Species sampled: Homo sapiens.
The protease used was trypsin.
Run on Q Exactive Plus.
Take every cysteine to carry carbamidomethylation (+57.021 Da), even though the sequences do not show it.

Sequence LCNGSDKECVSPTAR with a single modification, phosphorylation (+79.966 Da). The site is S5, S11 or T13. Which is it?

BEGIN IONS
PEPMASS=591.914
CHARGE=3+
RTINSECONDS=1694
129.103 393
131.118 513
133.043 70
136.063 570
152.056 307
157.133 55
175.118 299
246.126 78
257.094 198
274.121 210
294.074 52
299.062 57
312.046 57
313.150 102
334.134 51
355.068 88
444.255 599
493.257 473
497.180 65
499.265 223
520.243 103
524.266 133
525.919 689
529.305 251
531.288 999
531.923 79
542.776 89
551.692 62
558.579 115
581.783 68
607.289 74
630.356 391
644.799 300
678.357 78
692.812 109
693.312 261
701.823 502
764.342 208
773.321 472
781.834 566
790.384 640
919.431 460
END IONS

The modification resides on S5; written in full, LCNGS[Phospho]DKECVSPTAR. ion(s): y5 at 531.288, y7 at 790.384 and y8 at 919.431 | fits: S5 | does not fit: S11. The assignment to S5 agrees with y4 at 444.255, y5 at 531.288 and y7 at 790.384, while the assignment to T13 does not.

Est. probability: 0.99
Annotated peaks: [(133.043, "imm(C(cam))"), (175.118, "y1"), (246.126, "a2"), (274.121, "b2"), (444.255, "y4"), (524.266, "y9^2"), (531.288, "y5"), (581.783, "y10^2"), (630.356, "y6"), (644.799, "y12-H3PO4^2"), (701.823, "y13-H3PO4^2"), (781.834, "y14-H3PO4^2"), (790.384, "y7"), (919.431, "y8")]